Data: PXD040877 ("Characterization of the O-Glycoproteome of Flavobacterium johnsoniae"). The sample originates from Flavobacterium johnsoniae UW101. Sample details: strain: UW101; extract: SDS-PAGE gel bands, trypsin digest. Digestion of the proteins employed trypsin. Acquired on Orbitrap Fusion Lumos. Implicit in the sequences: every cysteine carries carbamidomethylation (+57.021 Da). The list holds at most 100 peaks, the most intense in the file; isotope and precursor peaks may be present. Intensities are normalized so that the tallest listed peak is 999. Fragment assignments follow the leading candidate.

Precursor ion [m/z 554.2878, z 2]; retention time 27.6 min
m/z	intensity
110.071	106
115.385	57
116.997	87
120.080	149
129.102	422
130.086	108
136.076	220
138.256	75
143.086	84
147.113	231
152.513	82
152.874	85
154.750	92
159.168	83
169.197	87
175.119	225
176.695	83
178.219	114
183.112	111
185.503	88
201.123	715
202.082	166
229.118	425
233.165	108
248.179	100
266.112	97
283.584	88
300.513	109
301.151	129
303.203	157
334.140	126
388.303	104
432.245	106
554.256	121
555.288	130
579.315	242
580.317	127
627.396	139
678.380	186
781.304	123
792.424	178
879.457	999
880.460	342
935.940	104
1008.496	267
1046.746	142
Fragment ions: 120.080 [immonium F] | 129.102 [y1-H2O] | 130.086 [y1-NH3] | 147.113 [y1] | 201.123 [a2] | 202.082 [SN internal] | 229.118 [b2] | 301.151 [SNV internal] | 303.203 [y3] | 334.140 [FEG internal] | 432.245 [y4] | 579.315 [y5] | 580.317 [y5 isotope] | 678.380 [y6] | 792.424 [y7] | 879.457 [y8] | 880.460 [y8 isotope] | 1008.496 [y9]
Best candidate: VESNVFEGVK, 0.99
Molecular formula: C49H78N12O17 | Precursor error: +0.2 ppm | Matched intensity: 63% | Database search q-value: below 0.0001 | Residues whose order the peaks leave open: G8-V9